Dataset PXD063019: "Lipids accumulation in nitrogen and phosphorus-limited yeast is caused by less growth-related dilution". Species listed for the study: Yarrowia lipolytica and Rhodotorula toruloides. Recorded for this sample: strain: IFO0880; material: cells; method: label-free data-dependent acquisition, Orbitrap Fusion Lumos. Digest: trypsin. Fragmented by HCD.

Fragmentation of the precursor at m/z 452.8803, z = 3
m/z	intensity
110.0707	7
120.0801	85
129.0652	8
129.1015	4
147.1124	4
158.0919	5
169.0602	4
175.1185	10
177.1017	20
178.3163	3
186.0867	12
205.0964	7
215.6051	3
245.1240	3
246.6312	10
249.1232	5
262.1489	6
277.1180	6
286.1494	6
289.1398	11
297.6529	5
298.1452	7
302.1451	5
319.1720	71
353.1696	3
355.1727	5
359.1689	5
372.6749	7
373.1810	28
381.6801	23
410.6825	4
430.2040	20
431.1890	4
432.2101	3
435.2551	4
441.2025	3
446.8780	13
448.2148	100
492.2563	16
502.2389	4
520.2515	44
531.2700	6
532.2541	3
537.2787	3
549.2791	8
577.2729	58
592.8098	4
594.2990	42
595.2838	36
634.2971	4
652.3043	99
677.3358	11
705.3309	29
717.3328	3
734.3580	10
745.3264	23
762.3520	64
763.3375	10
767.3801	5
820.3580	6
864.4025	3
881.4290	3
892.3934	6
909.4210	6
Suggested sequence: RESFGQGFEGSR, probability 0.99
PTMs: none
Formula: C57H85N19O20
Calculated monoisotopic mass: 1355.6218 Da
Mass error: -2.0 ppm
Share of listed intensity explained: 88%
Measured neutral mass: 1355.619 Da
Order not shown by the fragments: R1-E2
Interpreted peaks:
110.0707	7	?
120.0801	85	imm. F
129.0652	8	?
129.1015	4	?
147.1124	4	?
158.0919	5	y1-17
169.0602	4	?
175.1185	10	y1
177.1017	20	internal-FG-28
178.3163	3	?
186.0867	12	internal-GQ
205.0964	7	internal-FG
215.6051	3	y4-18^2+
245.1240	3	y2-17
246.6312	10	?
249.1232	5	internal-FE-28
262.1489	6	y2
277.1180	6	internal-FE
286.1494	6	b2
289.1398	11	b5^2+
297.6529	5	?
298.1452	7	y5^2+
302.1451	5	y3-17
319.1720	71	y3
353.1696	3	b6^2+
355.1727	5	b3-18
359.1689	5	?
372.6749	7	b7-18^2+
373.1810	28	b3
381.6801	23	b7^2+
410.6825	4	y8-17^2+
430.2040	20	y4-18
431.1890	4	y4-17
432.2101	3	?
435.2551	4	?
441.2025	3	?
446.8780	13	p-18^3+
448.2148	100	y4
492.2563	16	a4
502.2389	4	b4-18
520.2515	44	b4
531.2700	6	?
532.2541	3	?
537.2787	3	?
549.2791	8	a5
577.2729	58	b5
592.8098	4	?
594.2990	42	?
595.2838	36	y5
634.2971	4	y6-18
652.3043	99	y6
677.3358	11	a6
705.3309	29	b6
717.3328	3	?
734.3580	10	a7
745.3264	23	b7-17
762.3520	64	b7
763.3375	10	y7-17
767.3801	5	?
820.3580	6	y8-17
864.4025	3	?
881.4290	3	a8
892.3934	6	b8-17
909.4210	6	b8